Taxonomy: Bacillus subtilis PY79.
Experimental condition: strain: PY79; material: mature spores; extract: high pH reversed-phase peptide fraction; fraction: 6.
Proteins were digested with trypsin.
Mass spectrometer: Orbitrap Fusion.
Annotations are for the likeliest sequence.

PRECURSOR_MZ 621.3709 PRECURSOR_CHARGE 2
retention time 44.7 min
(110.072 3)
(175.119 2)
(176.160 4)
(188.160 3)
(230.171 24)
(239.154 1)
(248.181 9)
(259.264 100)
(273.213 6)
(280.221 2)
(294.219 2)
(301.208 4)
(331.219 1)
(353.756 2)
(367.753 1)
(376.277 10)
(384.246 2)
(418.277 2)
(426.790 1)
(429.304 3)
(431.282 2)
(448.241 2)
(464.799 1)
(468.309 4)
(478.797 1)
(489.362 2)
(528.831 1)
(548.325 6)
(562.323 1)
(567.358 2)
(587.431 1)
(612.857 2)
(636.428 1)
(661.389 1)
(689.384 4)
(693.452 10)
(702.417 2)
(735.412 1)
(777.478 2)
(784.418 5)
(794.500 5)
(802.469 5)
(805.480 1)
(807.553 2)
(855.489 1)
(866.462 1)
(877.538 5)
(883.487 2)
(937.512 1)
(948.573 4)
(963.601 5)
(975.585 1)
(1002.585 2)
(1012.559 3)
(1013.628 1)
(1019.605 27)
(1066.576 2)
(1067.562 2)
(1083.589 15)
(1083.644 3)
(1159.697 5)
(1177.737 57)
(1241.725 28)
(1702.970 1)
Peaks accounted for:
- 230.171: intact tag
- 273.213: a1+
- 301.208: b1+
- 376.277: y1+
- 384.246: b2-CH4SO+
- 448.241: b2+
- 489.362: y2+
- 612.857: precursor-NH3++
- 636.428: y3+
- 689.384: b5-CH4SO+
- 693.452: y4+
- 777.478: y5-NH3+
- 794.500: y5+
- 802.469: b6-CH4SO+
- 866.462: b6+
- 877.538: y6-CH4SO+
Proposed peptide: [TMT6plex]-AM[Oxidation]TGFIK[TMT6plex]
How sure: 90%
PTMs: a TMT 6/10/11-plex tag on the N-terminus, oxidation on M2 and a TMT 6/10/11-plex tag on K7
Molecular formula: C51[13C]8H98N10[15N]2O14S
Explained intensity: 21%
Bond coverage: 6 of 6
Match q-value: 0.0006
Species: Bacillus subtilis
Order not shown by the fragments: none